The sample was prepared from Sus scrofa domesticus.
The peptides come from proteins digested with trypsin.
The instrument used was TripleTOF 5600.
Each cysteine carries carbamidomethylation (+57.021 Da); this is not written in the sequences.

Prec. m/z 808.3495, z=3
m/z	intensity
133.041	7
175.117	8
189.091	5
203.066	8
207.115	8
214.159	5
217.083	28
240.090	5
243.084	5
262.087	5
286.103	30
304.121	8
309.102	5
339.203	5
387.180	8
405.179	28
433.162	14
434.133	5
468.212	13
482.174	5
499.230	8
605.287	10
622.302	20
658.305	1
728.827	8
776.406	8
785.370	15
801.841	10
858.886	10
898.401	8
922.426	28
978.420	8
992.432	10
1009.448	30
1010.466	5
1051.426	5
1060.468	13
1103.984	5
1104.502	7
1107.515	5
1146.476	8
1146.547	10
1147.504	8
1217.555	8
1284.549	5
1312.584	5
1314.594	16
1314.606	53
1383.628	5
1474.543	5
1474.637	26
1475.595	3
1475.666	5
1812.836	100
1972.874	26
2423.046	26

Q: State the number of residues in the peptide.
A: Number of residues: 20.

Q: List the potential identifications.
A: TDSFCPLQCPAHSHYSVCTR 0.99

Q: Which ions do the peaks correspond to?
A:
175.117 → y1
622.302 → y5
785.370 → y6
922.426 → y7
1009.448 → y8
1217.555 → y10
1314.606 → y11
1474.637 → y12
801.841 → y13²⁺
1812.836 → y15
1972.874 → y16
1060.468 → y17²⁺
1103.984 → y18²⁺
217.083 → b2
992.432 → y8-NH3
728.827 → y12-H2O²⁺
898.401 → y15-NH3²⁺
978.420 → y16-NH3²⁺
286.103 → b3-H2O
2423.046 → precursor
203.066 → int(DS)
262.087 → int(CT)
339.203 → int(PLQ)